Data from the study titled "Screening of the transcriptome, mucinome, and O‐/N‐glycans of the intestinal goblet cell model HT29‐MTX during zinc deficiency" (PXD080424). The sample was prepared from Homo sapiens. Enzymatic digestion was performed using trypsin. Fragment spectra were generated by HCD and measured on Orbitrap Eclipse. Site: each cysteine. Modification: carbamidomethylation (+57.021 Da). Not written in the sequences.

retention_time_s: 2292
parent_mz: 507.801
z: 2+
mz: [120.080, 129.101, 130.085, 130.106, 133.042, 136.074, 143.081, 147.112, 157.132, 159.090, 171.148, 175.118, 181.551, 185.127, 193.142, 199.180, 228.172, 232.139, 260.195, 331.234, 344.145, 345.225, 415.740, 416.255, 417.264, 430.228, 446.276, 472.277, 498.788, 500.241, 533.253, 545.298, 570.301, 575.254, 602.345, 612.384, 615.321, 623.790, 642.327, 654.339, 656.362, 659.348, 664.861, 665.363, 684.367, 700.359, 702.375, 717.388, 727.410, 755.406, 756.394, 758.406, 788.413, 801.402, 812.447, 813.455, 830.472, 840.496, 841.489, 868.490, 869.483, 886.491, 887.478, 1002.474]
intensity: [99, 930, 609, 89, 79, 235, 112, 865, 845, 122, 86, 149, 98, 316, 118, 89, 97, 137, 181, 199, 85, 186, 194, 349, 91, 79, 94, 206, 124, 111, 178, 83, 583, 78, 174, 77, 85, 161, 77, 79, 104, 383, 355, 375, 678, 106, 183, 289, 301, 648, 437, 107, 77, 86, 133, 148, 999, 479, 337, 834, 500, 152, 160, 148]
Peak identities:
147.112 y1+ +K
260.195 y2+ +L
331.234 y3+ +A
717.388 y6+ +DRD
830.472 y7+ +L
415.740 y7++
472.277 y8++ +L
185.127 b2+ +AL
684.367 b6+
755.406 b7+ +A
868.490 b8+ +L
129.101 y1-H2O+
130.085 y1-NH3+
700.359 y6-NH3+
813.455 y7-NH3+
157.132 a2+
727.410 a7+
840.496 a8+
498.788 prec-H2O++
130.106 y1-H2O+ iso1
Match: ALLDRDALK
Probability correct: 0.99
Molecular formula: C44H79N13O14
Explained intensity: 55%
Bonds covered: 6 of 8
Measured neutral mass: 1013.587 Da
Order not fixed by the main ion series: D4-D6